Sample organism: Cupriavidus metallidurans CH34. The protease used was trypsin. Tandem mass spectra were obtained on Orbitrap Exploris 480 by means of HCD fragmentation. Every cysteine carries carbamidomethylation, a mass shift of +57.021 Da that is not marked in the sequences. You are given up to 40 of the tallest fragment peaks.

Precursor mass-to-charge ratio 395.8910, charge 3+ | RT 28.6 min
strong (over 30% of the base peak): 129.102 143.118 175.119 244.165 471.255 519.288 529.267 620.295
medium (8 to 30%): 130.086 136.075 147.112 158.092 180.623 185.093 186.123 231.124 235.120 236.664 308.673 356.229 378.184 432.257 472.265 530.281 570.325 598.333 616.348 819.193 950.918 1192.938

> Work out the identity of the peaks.
m/z 175.119: y1 +R
m/z 432.257: y4 +GTV
m/z 519.288: y5 +S
m/z 616.348: y6 +P
m/z 308.673: y6++
m/z 356.229: b4
m/z 471.255: b5 +D
m/z 570.325: b6 +V
m/z 158.092: y1-NH3
m/z 598.333: y6-H2O

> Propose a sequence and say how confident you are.
AGKVDVPSGTVR (prob. 0.99)

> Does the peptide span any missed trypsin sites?
Yes, 1; the enzyme did not cut after K3.

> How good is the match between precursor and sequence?
Since the calculated m/z is 395.8911, the error works out to -0.1 ppm.

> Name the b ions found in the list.
b4, b5 and b6.